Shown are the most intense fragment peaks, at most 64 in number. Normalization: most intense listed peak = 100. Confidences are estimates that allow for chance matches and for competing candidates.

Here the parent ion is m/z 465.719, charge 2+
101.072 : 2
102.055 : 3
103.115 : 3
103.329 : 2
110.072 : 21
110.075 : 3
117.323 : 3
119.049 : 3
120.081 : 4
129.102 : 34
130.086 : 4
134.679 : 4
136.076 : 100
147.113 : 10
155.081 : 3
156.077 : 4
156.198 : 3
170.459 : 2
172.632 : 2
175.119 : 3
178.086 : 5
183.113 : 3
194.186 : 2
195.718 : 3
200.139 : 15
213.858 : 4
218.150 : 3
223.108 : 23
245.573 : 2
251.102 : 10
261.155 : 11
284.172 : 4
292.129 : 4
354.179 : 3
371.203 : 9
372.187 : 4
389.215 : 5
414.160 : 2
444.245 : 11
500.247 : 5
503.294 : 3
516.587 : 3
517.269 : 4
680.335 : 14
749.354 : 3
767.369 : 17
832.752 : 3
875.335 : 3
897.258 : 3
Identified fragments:
y1 +K	147.11
y2 +N	261.16
y3 +Q	389.22
y4 +Q	517.27
y5 +Y	680.34
y6 +S	767.37
b2 +YS	251.10
b3 +Y	414.16
y1-H2O	129.10
y1-NH3	130.09
y3-H2O	371.20
y3-NH3	372.19
y4-NH3	500.25
y6-H2O	749.35
a2	223.11
internal YQ	292.13
imm(Q)	101.07
imm(Y)	136.08
Top candidate: YSYQQNK
Certainty: 99%
Alternatives: none
Modified residues: none
Intensity explained: 66%
Bonds covered: 6 of 6
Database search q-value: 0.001

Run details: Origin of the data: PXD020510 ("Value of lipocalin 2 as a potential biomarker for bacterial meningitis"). Source species: Homo sapiens. Sample conditions: material: cerebrospinal fluid. Protein cleavage by trypsin. The mass spectrometer was Q Exactive HF.